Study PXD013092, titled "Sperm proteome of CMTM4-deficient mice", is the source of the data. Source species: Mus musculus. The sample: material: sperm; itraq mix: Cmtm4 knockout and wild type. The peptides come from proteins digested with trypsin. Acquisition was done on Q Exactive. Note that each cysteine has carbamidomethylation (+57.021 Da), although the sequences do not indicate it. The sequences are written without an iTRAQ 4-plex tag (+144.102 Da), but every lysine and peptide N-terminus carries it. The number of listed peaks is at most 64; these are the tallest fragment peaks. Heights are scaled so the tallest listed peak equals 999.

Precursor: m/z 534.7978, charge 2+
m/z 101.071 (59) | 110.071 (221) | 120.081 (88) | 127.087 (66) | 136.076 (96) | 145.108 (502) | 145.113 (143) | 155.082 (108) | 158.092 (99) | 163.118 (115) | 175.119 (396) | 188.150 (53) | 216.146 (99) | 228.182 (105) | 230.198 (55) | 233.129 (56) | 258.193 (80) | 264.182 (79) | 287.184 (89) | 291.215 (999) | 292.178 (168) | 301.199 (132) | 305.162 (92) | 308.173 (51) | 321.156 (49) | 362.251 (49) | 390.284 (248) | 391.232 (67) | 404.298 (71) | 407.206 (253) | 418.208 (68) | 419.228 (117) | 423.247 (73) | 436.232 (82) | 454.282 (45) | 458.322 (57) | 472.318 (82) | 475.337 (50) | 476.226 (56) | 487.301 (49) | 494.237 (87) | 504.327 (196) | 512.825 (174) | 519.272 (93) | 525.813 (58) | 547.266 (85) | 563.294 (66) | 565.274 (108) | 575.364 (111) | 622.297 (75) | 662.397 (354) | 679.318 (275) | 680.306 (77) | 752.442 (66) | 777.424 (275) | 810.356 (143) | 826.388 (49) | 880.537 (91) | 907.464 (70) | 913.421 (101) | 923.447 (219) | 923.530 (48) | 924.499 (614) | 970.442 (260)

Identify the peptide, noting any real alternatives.
FDSANVK
Certainty: 99%
Could also be: n/a

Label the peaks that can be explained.
  291.22 y1
  145.11 cleaved tag
  662.40 y5
  679.32 b5
  777.42 y6
  407.21 b2
  390.28 y2
  504.33 y3
  292.18 b1
  575.36 y4
  565.27 b4
  120.08 immonium F
  494.24 b3
  547.27 b4-18
  264.18 a1
  476.23 b3-18
  487.30 y3-17

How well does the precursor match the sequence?
The m/z calculates to 534.8000, so the error is -4.2 ppm.

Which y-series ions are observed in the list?
y1, y2, y3, y4, y5 and y6.

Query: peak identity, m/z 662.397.
m/z 662.397: y5, the last 5 residues (SANVK), charge 1+.